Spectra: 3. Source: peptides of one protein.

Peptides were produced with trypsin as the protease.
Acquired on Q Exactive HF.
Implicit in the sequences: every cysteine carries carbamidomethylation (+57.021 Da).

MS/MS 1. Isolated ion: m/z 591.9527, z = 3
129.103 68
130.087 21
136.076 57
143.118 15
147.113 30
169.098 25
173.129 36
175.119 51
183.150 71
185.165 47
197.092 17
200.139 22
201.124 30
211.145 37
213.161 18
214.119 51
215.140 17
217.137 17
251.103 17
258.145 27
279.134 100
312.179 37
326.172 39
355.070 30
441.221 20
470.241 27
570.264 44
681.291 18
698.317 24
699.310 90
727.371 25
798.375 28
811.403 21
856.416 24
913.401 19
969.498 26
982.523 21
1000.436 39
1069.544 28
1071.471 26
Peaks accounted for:
136.076 Y immonium
175.119 y1
183.150 a2
211.145 b2
312.179 y2
326.172 int(PLD)
441.221 y3
570.264 y4
681.291 y5-H2O
699.310 y5
798.375 y6
913.401 y7
1000.436 y8
1071.471 y9
Possible peptides:
1) LPLDYTASDVEEEHR (confidence 0.99)

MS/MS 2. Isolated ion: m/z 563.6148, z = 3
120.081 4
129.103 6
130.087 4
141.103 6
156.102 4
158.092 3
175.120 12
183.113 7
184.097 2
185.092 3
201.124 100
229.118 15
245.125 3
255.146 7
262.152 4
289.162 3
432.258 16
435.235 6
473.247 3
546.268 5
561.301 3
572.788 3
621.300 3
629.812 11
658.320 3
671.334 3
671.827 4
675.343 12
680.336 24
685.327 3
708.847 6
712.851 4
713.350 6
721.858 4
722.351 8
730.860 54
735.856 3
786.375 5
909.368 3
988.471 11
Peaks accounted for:
158.092 y1-NH3
175.120 y1
201.124 a2
229.118 b2
245.125 y2-NH3
262.152 y2
432.258 y4
473.247 int(TTNR)
561.301 y5
572.788 y10(2+)
621.300 y11-NH3(2+)
629.812 y11(2+)
658.320 y6-NH3
671.334 y12-H2O(2+)
671.827 y12-NH3(2+)
675.343 y6
680.336 y12(2+)
721.858 y13-H2O(2+)
722.351 y13-NH3(2+)
730.860 y13(2+)
988.471 y9
Possible peptides:
1) DLTTNRPTDNEGLSR (confidence 0.99)

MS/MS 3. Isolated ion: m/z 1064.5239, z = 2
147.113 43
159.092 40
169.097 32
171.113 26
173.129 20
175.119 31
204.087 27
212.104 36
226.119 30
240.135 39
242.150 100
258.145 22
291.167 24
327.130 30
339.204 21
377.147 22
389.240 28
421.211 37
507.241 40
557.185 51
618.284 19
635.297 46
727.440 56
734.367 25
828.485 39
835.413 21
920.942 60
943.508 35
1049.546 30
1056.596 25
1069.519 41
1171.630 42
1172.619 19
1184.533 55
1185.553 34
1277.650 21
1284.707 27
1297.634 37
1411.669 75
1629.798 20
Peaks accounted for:
147.113 y1
242.150 b2
291.167 y3
377.147 int(FDN)
507.241 y5
618.284 b5
635.297 y6
734.367 y7
835.413 y8
1069.519 y10
1184.533 y11
1297.634 y12
1411.669 y13
Possible peptides:
1) LQFDNVNIDSFTVQTDGSK (confidence 0.99)

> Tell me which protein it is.
Pro-phenoloxidase 2 (PPO2, C0LV92, Locusta migratoria).

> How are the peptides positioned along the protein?
LPLDYTASDVEEEHR (184-198), LQFDNVNIDSFTVQTDGSK (430-448), DLTTNRPTDNEGLSR (565-579).

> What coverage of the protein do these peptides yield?
49 of its 691 residues (7%).